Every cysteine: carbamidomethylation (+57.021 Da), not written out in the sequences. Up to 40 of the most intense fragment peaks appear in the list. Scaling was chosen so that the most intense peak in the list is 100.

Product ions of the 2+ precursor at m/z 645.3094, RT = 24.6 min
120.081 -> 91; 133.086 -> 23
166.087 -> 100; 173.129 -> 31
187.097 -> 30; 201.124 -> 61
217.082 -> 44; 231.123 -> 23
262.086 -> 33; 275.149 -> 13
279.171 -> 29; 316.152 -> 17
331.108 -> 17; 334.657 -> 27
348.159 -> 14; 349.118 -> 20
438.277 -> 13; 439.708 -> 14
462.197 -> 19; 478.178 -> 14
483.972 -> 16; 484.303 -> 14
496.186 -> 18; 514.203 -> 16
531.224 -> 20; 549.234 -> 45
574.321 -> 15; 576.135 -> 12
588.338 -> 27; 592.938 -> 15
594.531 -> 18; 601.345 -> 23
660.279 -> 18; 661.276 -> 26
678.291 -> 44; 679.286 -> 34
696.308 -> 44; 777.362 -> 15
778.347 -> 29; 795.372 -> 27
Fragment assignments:
| m/z | ion |
|---|---|
| 166.087 | y1 |
| 279.171 | y2 |
| 201.124 | b2 |
| 348.159 | b3 |
| 462.197 | b4 |
| 549.234 | b5 |
| 696.308 | b6 |
| 795.372 | b7 |
| 531.224 | b5-H2O |
| 678.291 | b6-H2O |
| 679.286 | b6-NH3 |
| 777.362 | b7-H2O |
| 778.347 | b7-NH3 |
| 173.129 | a2 |
| 217.082 | internal-TD |
| 262.086 | internal-M[Oxidation]N |
| 316.152 | internal-VTD |
| 331.108 | internal-M[Oxidation]NS-H2O |
| 349.118 | internal-M[Oxidation]NS |
| 496.186 | internal-M[Oxidation]NSF |
| 120.081 | imm(F) |
Sequence: SIM[Oxidation]NSFVTDIF (99%)
Modifications: oxidation on M3
Chemical formula: C58H88N12O19S
Calculated monoisotopic mass: 1288.6009 Da
Error: +2.6 ppm
Share of listed intensity explained: 68%
Backbone bonds with an ion: 8 of 10
Source protein: Histone H2B type 1-A (H2BC1, Q96A08)
Position in protein: 62-72
Taxon: Homo sapiens
Specificity: one end was not made by the enzyme
Order not shown by the fragments: S1-I2, T8-D9

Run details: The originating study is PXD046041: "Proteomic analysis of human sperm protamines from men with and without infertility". The sample material stems from Homo sapiens. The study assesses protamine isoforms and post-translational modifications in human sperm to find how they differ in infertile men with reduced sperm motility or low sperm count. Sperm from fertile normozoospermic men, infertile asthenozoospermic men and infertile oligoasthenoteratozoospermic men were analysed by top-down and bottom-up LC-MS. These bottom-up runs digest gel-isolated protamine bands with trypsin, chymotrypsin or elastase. Sample details: material: sperm; extract: acid-extracted protamines, gel bands of protamine 1 and 2. Digestion of the proteins employed chymotrypsin. Recorded on Orbitrap Fusion Lumos.